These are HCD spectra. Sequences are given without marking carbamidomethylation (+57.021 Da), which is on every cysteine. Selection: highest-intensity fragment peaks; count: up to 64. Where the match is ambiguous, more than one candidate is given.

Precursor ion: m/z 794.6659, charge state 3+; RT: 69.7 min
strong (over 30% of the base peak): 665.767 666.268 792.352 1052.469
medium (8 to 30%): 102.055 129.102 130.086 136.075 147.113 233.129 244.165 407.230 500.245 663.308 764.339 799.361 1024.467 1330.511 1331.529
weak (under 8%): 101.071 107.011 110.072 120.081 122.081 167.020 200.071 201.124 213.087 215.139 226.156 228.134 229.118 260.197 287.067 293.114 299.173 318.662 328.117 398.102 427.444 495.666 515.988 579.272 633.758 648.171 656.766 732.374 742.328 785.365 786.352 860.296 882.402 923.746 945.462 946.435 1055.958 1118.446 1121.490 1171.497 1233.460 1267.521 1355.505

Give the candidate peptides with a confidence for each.
RVEDYEPYPDDGM[+15.9949]GYGDYPK [almost certain, 99%]

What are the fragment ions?
immonium E: 102.055
b_2-NH3++: 120.081
y_1-H2O: 129.102
y_1-NH3: 130.086
immonium Y: 136.075
y_1: 147.113
internal-VE-CO: 201.124
internal-PD: 213.087
y_2-H2O: 226.156
internal-VE: 229.118
y_2: 244.165
internal-YE: 293.114
y_3: 407.230
b_4: 500.245
y_5: 579.272
y_12-H2O++: 656.766
b_5: 663.308
y_12++: 665.767
y_12++ 13C: 666.268
b_6: 792.352
y_7: 799.361
y_8-CH4SO: 882.402
a_8: 1024.467
b_8: 1052.469
y_10: 1118.446
y_11: 1233.460
y_12: 1330.511

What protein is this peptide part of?
NADH dehydrogenase [ubiquinone] 1 beta subcomplex subunit 8, mitochondrial (NDUFB8, O95169), residues 58 to 77.